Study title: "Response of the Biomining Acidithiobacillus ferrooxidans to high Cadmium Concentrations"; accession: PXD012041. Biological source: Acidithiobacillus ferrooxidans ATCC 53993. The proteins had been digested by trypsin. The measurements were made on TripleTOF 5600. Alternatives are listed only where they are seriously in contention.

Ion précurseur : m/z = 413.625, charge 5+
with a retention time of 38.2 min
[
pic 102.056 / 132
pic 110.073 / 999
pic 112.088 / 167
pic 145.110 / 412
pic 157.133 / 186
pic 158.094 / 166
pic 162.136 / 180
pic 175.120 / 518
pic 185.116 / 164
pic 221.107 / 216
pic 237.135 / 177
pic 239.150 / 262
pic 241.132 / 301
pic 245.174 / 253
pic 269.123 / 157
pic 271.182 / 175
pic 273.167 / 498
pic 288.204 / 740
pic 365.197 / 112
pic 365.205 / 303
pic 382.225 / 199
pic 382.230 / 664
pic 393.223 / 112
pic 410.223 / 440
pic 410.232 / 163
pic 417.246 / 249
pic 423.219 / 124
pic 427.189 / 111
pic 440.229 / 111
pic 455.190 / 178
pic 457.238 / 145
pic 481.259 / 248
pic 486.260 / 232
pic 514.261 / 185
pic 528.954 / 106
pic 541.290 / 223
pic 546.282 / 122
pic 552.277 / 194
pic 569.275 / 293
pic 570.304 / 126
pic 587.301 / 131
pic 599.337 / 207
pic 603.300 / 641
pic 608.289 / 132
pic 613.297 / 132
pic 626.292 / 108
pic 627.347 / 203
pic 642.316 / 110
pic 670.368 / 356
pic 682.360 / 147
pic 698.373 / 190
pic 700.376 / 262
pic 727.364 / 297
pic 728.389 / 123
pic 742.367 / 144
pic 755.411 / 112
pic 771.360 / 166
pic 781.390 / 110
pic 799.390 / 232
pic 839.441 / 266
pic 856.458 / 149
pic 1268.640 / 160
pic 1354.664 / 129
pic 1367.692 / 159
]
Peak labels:
175.120: y1
288.204: y2
417.246: y3
546.282: y4
603.300: y5
856.458: y7
608.289: y10++
273.167: b1
410.223: b2
481.259: b3
241.132: b3++
158.094: y1-NH3
742.367: y6-NH3
839.441: y7-NH3
1354.664: y11-NH3
727.364: y12-NH3++
245.174: a1
382.230: a2
514.261: int. VREE
102.056: immonium E
110.073: immonium H
Call: [+144.1021]-QHALVREETPRGEEIR
Certainty: 0.99
Modifications: an iTRAQ 4-plex tag on the N-terminus | Molecular formula: C84[13C]3H146N29[15N]O28 | Bond coverage: 10 of 15 | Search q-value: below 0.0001 | Species: Acidithiobacillus ferrooxidans | Precursor neutral mass: 2063.089 Da | Order not fixed by the main ion series: L4-R6, E7-T9, P10-R11